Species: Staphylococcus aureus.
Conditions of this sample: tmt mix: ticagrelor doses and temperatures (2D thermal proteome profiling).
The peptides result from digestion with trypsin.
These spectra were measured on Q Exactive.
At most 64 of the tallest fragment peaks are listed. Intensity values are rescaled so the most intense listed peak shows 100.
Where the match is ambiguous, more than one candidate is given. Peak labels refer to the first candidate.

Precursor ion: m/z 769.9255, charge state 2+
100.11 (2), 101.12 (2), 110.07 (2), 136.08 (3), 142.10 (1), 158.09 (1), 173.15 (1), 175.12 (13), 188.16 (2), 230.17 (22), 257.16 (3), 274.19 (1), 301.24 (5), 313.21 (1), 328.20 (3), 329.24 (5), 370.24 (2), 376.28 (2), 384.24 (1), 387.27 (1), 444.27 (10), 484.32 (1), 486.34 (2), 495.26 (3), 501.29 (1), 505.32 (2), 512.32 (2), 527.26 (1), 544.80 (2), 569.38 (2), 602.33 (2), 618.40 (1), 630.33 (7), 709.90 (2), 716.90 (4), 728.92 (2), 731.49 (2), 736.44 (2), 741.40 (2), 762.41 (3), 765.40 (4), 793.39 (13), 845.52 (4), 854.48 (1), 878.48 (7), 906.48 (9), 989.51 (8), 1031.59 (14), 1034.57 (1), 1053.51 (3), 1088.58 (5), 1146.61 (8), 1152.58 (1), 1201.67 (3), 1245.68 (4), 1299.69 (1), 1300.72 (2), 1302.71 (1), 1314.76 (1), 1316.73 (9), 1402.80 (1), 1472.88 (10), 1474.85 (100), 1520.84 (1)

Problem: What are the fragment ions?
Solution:
- 230.17: cleaved tag
- 1031.59: y9-CH4SO+
- 175.12: y1+
- 793.39: b5+
- 444.27: b2+
- 906.48: b6+
- 1146.61: y10-CH4SO+
- 989.51: b7-CH4SO+
- 630.33: b4+
- 878.48: a6+
- 301.24: a1+
- 329.24: b1+
- 1088.58: b8-CH4SO+
- 765.40: a5+
- 845.52: y7-CH4SO+
- 136.08: imm Y
- 1201.67: b9-CH4SO+
- 257.16: y2-NH3+
- 1053.51: b7+
- 602.33: a4+
- 486.34: y4+
- 370.24: y3-NH3+
- 569.38: y5-CH4SO+
- 1152.58: b8+
- 501.29: b3+
- 387.27: y3+
- 158.09: y1-NH3+
- 274.19: y2+

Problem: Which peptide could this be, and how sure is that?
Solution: [+229.1629]-VDGEYIM[+15.9949]VLVR, 0.99

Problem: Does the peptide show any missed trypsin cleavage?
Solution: Zero.

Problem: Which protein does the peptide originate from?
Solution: Proline--tRNA ligase (proS, Q99UK9), residues 285 to 295.

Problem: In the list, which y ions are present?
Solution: y1, y2, y3 and y4.